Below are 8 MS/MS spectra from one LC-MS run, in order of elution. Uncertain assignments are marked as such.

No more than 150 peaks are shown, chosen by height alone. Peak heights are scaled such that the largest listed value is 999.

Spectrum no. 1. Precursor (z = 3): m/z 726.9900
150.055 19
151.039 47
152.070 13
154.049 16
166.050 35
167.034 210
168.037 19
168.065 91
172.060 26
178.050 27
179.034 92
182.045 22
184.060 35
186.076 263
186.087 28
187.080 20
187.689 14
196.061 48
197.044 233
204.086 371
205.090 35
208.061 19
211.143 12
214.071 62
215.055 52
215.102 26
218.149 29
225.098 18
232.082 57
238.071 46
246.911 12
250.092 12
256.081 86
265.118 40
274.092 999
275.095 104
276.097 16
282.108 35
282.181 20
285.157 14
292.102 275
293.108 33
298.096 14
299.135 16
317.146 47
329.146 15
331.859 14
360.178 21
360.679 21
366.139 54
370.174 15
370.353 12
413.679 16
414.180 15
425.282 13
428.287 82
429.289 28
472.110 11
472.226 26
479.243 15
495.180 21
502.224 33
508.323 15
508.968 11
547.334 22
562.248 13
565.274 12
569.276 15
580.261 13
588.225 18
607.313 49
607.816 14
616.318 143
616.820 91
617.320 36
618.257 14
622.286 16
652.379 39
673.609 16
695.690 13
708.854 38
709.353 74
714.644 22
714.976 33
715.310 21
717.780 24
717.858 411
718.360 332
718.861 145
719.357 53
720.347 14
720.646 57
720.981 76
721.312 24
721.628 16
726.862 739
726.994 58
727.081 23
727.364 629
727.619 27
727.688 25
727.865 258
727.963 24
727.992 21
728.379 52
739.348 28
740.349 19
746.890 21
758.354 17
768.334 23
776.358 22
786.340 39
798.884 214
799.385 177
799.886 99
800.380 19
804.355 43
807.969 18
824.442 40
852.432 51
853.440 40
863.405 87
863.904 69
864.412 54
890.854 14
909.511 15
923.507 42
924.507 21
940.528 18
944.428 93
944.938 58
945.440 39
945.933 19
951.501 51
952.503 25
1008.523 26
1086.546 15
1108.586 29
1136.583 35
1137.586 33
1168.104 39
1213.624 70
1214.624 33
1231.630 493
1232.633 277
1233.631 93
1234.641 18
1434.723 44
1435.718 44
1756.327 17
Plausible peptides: unknown

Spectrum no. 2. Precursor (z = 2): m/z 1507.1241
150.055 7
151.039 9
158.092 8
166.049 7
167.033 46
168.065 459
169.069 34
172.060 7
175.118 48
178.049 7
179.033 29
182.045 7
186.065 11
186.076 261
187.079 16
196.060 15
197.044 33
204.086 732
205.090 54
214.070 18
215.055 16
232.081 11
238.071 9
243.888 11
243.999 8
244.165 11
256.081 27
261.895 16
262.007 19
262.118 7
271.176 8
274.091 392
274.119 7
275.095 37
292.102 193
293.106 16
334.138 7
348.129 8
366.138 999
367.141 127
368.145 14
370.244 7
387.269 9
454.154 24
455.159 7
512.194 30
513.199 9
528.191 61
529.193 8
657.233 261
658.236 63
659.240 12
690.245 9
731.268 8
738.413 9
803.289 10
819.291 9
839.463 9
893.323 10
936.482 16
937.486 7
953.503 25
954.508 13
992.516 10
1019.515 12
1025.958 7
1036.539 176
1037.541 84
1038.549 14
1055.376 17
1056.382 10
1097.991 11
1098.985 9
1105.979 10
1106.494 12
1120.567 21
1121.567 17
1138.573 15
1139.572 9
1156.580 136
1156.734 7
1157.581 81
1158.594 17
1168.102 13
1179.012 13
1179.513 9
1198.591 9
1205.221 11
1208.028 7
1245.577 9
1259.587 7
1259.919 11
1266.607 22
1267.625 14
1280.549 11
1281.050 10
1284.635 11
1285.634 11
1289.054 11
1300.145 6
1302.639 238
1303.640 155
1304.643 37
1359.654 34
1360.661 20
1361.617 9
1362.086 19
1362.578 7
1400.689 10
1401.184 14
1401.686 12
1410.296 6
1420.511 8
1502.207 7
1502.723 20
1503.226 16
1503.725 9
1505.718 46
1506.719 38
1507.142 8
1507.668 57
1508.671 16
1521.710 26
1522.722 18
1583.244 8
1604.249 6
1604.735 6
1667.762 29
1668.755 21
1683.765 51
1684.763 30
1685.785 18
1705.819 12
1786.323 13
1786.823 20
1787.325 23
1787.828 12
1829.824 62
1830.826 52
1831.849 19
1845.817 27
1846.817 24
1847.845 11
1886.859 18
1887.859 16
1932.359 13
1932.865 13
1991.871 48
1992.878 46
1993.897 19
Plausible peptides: none found

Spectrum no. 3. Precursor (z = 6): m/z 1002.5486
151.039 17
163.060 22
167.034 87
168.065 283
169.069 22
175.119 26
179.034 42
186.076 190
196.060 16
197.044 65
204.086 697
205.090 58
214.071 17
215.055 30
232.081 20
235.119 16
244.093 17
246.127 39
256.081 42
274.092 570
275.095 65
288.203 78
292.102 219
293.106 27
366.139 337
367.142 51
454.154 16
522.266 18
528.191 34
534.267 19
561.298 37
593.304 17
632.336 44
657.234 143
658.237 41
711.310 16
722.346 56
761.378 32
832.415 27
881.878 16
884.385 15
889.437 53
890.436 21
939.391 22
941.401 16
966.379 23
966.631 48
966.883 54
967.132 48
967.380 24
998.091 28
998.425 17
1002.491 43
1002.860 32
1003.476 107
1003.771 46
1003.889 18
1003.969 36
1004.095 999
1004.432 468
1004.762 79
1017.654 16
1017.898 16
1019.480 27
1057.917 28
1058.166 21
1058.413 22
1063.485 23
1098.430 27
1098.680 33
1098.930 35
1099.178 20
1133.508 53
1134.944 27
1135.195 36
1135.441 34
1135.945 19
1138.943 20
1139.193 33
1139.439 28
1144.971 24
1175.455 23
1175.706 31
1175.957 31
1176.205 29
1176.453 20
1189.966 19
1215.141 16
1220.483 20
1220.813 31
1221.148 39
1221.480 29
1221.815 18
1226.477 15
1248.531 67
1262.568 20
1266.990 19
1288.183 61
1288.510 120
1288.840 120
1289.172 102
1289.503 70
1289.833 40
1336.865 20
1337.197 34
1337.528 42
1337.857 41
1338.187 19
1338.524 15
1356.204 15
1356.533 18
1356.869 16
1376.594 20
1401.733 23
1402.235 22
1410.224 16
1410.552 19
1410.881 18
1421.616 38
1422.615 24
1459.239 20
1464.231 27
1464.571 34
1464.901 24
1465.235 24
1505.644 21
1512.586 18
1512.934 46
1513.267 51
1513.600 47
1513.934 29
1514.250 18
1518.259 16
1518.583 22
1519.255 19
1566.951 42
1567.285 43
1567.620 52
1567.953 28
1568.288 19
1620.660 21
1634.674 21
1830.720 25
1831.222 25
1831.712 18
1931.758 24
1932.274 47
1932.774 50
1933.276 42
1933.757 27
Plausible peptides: not identified

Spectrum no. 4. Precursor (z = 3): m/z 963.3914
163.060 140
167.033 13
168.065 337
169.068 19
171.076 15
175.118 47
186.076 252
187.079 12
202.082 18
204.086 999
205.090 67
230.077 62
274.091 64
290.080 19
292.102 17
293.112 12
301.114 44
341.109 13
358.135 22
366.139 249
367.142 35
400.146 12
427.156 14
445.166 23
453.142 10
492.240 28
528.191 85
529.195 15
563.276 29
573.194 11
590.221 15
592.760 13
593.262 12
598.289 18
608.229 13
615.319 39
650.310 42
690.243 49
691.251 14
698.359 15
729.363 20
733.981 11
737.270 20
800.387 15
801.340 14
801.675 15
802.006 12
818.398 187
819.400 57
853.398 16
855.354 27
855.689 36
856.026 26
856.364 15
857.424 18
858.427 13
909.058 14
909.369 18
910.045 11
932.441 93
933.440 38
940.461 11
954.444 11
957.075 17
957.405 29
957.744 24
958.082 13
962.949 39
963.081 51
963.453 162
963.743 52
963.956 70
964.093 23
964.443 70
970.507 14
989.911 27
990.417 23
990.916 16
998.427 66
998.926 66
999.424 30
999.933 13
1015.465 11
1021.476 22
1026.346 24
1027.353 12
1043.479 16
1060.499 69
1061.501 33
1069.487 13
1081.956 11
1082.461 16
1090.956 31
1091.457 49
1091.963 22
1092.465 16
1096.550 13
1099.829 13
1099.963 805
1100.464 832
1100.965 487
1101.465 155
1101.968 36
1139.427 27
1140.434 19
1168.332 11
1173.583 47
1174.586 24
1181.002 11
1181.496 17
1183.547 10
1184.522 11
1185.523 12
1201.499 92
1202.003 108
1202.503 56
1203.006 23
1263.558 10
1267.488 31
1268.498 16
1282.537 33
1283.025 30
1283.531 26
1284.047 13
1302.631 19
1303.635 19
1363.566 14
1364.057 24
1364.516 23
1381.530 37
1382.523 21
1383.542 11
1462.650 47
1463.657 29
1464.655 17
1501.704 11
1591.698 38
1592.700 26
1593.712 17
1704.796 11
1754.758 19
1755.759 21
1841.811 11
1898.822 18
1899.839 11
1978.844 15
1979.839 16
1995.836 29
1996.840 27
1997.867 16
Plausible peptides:
1. NDAGSYEC[+57.0215]EIQNPASANR carrying about 892 Da of N-glycan of unsettled composition (strong, 90%)
Assignments: [(168.065, "HexNAc-2H2O oxonium"), (169.068, "HexNAc-2H2O oxonium M+1"), (175.118, "y1"), (186.076, "HexNAc-H2O oxonium"), (187.079, "HexNAc-H2O oxonium M+1"), (202.082, "a2"), (204.086, "HexNAc oxonium"), (205.090, "HexNAc oxonium M+1"), (230.077, "b2"), (290.080, "EC[+57.0215] internal"), (293.112, "YE internal"), (301.114, "b3"), (341.109, "b4-NH3"), (358.135, "b4"), (366.139, "HexHexNAc oxonium"), (367.142, "HexHexNAc oxonium M+1"), (427.156, "b5-H2O"), (445.166, "b5"), (453.142, "YEC[+57.0215] internal"), (528.191, "Hex2HexNAc oxonium"), (529.195, "Hex2HexNAc oxonium M+1"), (590.221, "b6-H2O"), (598.289, "y6-NH3"), (608.229, "b6"), (615.319, "y6"), (729.363, "y7"), (737.270, "b7"), (801.340, "Y2+++"), (801.675, "Y2+++ M+1"), (802.006, "Y2+++ M+2"), (855.354, "Y3+++"), (855.689, "Y3+++ M+1"), (856.026, "Y3+++ M+2"), (856.364, "Y3+++ M+3"), (857.424, "y8"), (858.427, "y8 M+1"), (909.369, "Y4+++"), (970.507, "y9"), (998.427, "Y0++"), (998.926, "Y0++ M+1"), (999.424, "Y0++ M+2"), (999.933, "Y0++ M+3"), (1026.346, "b9"), (1027.353, "b9 M+1"), (1099.963, "Y1++"), (1100.464, "Y1++ M+1"), (1100.965, "Y1++ M+2"), (1101.465, "Y1++ M+3"), (1139.427, "b10"), (1140.434, "b10 M+1"), (1201.499, "Y2++"), (1202.003, "Y2++ M+1"), (1202.503, "Y2++ M+2"), (1203.006, "Y2++ M+3"), (1267.488, "b11"), (1268.498, "b11 M+1"), (1282.537, "Y3++"), (1363.566, "Y4++"), (1364.057, "Y4++ M+1"), (1381.530, "b12"), (1382.523, "b12 M+1"), (1995.836, "Y0"), (1996.840, "Y0 M+1")]

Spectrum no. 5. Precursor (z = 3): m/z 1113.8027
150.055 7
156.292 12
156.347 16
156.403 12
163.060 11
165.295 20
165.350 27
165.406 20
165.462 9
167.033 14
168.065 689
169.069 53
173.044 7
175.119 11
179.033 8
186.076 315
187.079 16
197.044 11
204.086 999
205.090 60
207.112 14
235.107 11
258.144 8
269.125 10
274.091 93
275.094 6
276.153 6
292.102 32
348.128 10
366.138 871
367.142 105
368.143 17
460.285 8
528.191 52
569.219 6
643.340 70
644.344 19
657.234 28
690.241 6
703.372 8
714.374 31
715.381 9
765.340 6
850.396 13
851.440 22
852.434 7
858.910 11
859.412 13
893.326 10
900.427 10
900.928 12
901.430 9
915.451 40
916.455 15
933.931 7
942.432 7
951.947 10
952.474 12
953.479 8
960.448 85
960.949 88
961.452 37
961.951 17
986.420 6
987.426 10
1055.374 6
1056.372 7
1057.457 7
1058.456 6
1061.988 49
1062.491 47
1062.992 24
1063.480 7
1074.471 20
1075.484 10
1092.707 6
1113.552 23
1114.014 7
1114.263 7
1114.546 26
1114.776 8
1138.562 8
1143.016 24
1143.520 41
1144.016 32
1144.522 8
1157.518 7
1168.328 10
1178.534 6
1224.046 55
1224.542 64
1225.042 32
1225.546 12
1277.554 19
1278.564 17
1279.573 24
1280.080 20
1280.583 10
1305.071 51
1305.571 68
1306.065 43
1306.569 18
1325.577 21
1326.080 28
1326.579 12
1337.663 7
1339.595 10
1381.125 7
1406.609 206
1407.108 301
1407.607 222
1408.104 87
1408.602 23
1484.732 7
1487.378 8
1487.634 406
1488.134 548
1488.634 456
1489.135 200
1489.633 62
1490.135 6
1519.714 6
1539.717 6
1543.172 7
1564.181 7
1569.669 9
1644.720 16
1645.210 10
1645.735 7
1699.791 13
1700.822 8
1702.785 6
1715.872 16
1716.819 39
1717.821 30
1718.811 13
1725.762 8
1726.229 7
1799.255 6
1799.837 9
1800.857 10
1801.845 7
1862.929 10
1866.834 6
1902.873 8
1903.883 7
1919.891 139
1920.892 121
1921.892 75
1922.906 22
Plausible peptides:
1. SFMVNWTHAPGNVEK carrying about 1623 Da of N-glycan of unsettled composition (strong, 90%)
Assignments: [(168.065, "HexNAc-2H2O oxonium"), (169.069, "HexNAc-2H2O oxonium M+1"), (186.076, "HexNAc-H2O oxonium"), (187.079, "HexNAc-H2O oxonium M+1"), (204.086, "HexNAc oxonium"), (205.090, "HexNAc oxonium M+1"), (207.112, "a2"), (235.107, "b2"), (258.144, "y2-H2O"), (269.125, "PGN internal"), (366.138, "HexHexNAc oxonium"), (367.142, "HexHexNAc oxonium M+1"), (368.143, "HexHexNAc oxonium M+2"), (528.191, "Hex2HexNAc oxonium"), (643.340, "y6"), (644.344, "y6 M+1"), (714.374, "y7"), (715.381, "y7 M+1"), (851.440, "y8"), (858.910, "Y0++"), (859.412, "Y0++ M+1"), (952.474, "y9"), (953.479, "y9 M+1"), (960.448, "Y1++"), (960.949, "Y1++ M+1"), (961.452, "Y1++ M+2"), (961.951, "Y1++ M+3"), (1061.988, "Y2++"), (1062.491, "Y2++ M+1"), (1062.992, "Y2++ M+2"), (1074.471, "b9"), (1143.016, "Y3++"), (1143.520, "Y3++ M+1"), (1144.016, "Y3++ M+2"), (1144.522, "Y3++ M+3"), (1224.046, "Y4++"), (1224.542, "Y4++ M+1"), (1225.042, "Y4++ M+2"), (1225.546, "Y4++ M+3"), (1305.071, "Y5++"), (1305.571, "Y5++ M+1"), (1306.065, "Y5++ M+2"), (1306.569, "Y5++ M+3"), (1325.577, "b12-NH3"), (1326.579, "b12-NH3 M+1"), (1716.819, "Y0"), (1717.821, "Y0 M+1"), (1718.811, "Y0 M+2"), (1919.891, "Y1"), (1920.892, "Y1 M+1"), (1921.892, "Y1 M+2"), (1922.906, "Y1 M+3")]

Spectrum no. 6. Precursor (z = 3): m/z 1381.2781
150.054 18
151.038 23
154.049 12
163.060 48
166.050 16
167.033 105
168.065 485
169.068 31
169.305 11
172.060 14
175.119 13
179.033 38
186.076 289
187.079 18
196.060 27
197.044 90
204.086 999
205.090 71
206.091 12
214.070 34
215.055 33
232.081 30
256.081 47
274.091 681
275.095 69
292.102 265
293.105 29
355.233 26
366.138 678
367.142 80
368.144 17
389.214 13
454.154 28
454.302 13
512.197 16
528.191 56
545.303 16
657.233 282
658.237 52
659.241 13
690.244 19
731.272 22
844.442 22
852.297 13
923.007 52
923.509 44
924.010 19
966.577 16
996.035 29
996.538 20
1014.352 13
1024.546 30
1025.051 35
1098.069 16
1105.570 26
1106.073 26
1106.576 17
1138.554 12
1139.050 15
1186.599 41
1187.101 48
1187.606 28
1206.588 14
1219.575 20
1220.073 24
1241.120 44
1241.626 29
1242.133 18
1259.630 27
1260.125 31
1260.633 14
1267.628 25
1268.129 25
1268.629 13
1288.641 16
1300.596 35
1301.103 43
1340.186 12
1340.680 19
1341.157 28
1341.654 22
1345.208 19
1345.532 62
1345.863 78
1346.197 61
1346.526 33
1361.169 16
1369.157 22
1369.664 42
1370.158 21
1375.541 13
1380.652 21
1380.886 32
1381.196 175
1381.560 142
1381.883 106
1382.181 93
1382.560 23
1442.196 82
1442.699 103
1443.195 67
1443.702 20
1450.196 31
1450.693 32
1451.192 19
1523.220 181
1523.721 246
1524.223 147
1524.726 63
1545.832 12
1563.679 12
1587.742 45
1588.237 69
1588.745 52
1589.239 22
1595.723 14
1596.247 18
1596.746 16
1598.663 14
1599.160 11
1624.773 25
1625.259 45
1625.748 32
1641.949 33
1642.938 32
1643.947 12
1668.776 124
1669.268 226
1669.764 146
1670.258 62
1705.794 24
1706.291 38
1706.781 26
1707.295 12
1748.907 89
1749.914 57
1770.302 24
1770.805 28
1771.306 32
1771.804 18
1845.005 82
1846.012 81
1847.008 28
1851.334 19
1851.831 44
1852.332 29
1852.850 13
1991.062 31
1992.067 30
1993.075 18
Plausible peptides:
1. LLQVVYLHSNNITK, glycosylated (about 2499 Da of glycan, composition uncertain), taking the precursor as the M+1 isotope peak (strong, 90%)
Assignments: [(168.065, "HexNAc-2H2O oxonium"), (169.068, "HexNAc-2H2O oxonium M+1"), (186.076, "HexNAc-H2O oxonium"), (187.079, "HexNAc-H2O oxonium M+1"), (204.086, "HexNAc oxonium"), (205.090, "HexNAc oxonium M+1"), (206.091, "HexNAc oxonium M+2"), (355.233, "b3"), (366.138, "HexHexNAc oxonium"), (367.142, "HexHexNAc oxonium M+1"), (368.144, "HexHexNAc oxonium M+2"), (454.302, "b4"), (512.197, "HexHexNAcFuc oxonium"), (528.191, "Hex2HexNAc oxonium"), (923.007, "Y1++"), (923.509, "Y1++ M+1"), (924.010, "Y1++ M+2"), (966.577, "b8"), (996.035, "Y1+Fuc++"), (996.538, "Y1+Fuc++ M+1"), (1024.546, "Y2++"), (1025.051, "Y2++ M+1"), (1105.570, "Y3++"), (1106.073, "Y3++ M+1"), (1106.576, "Y3++ M+2"), (1186.599, "Y4++"), (1187.101, "Y4++ M+1"), (1187.606, "Y4++ M+2"), (1267.628, "Y5++"), (1268.129, "Y5++ M+1"), (1268.629, "Y5++ M+2"), (1641.949, "Y0"), (1642.938, "Y0 M+1"), (1643.947, "Y0 M+2"), (1845.005, "Y1"), (1846.012, "Y1 M+1"), (1847.008, "Y1 M+2"), (1991.062, "Y1+Fuc"), (1992.067, "Y1+Fuc M+1"), (1993.075, "Y1+Fuc M+2")]

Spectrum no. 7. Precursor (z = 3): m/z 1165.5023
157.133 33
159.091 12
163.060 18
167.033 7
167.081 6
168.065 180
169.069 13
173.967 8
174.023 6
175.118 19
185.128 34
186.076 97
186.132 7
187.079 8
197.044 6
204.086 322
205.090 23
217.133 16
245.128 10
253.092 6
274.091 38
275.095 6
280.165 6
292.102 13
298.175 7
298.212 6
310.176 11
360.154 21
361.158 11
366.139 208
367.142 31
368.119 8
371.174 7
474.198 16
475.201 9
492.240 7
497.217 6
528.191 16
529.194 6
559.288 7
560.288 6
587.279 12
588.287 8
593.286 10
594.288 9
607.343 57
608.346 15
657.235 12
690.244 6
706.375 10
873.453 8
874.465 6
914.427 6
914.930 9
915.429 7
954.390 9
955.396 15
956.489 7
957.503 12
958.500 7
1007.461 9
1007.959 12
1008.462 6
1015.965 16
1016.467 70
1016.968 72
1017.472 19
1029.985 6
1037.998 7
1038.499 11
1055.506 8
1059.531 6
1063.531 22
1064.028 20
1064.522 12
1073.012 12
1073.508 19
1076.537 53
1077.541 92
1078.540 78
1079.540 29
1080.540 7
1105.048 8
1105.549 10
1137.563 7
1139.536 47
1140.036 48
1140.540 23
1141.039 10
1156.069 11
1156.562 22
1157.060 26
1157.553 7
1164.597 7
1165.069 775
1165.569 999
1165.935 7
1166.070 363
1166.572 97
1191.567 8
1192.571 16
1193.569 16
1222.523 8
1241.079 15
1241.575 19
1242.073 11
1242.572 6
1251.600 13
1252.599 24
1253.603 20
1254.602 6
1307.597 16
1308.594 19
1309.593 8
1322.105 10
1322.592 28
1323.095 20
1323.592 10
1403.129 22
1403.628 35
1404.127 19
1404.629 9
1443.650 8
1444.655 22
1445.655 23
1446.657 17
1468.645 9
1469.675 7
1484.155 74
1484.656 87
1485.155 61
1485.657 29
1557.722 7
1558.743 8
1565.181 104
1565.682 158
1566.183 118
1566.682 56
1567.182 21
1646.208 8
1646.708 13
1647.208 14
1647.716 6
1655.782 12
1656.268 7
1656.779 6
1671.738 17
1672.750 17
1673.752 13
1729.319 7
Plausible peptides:
1. YFWYHNDTLLDPSLYK plus an N-glycan near 1420 Da; its composition is open (strong, 90%)
Assignments: [(159.091, "immonium W"), (168.065, "HexNAc-2H2O oxonium"), (169.069, "HexNAc-2H2O oxonium M+1"), (186.076, "HexNAc-H2O oxonium"), (187.079, "HexNAc-H2O oxonium M+1"), (204.086, "HexNAc oxonium"), (205.090, "HexNAc oxonium M+1"), (280.165, "PSL-H2O internal"), (298.175, "PSL internal"), (310.176, "y2"), (366.139, "HexHexNAc oxonium"), (367.142, "HexHexNAc oxonium M+1"), (497.217, "b3"), (528.191, "Hex2HexNAc oxonium"), (529.194, "Hex2HexNAc oxonium M+1"), (607.343, "y5"), (608.346, "y5 M+1"), (1037.998, "Y0++"), (1038.499, "Y0++ M+1"), (1139.536, "Y1++"), (1140.036, "Y1++ M+1"), (1140.540, "Y1++ M+2"), (1141.039, "Y1++ M+3"), (1222.523, "b9-H2O"), (1241.079, "Y2++"), (1241.575, "Y2++ M+1"), (1242.073, "Y2++ M+2"), (1242.572, "Y2++ M+3"), (1322.105, "Y3++"), (1403.129, "Y4++"), (1403.628, "Y4++ M+1"), (1404.127, "Y4++ M+2"), (1404.629, "Y4++ M+3"), (1468.645, "b11"), (1484.155, "Y5++"), (1484.656, "Y5++ M+1"), (1485.155, "Y5++ M+2"), (1485.657, "Y5++ M+3")]

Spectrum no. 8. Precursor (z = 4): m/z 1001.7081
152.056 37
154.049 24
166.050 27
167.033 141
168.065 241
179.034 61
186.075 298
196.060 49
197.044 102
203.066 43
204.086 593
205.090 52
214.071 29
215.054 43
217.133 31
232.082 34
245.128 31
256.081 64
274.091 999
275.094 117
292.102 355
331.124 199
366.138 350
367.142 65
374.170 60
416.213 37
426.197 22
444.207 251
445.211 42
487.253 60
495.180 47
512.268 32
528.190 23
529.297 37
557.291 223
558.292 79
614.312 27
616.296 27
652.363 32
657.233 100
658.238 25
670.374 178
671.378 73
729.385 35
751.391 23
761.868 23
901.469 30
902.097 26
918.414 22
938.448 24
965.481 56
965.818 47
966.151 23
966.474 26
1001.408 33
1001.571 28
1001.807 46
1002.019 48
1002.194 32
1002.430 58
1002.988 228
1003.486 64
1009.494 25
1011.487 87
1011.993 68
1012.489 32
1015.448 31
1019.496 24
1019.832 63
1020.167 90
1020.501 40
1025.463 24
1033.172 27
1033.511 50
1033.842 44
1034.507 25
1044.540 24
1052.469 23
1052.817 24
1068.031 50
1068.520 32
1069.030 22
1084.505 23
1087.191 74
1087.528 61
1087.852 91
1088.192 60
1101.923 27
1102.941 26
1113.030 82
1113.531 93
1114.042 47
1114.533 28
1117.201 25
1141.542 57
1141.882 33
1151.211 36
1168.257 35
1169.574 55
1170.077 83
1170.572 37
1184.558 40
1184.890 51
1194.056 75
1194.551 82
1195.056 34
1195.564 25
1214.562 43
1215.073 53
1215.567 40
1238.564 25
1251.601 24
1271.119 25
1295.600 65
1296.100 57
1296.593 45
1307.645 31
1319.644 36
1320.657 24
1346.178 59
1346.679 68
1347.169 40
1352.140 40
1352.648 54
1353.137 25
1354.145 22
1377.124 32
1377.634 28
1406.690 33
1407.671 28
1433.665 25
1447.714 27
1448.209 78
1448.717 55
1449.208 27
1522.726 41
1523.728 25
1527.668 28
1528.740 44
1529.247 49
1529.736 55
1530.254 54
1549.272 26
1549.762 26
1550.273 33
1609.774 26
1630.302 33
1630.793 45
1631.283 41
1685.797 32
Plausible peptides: unassigned

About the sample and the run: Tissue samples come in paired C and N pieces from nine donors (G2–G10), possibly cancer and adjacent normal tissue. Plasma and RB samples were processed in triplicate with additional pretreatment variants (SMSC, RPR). Proteins were subjected to digestion with trypsin. The experiment used HCD for fragmentation.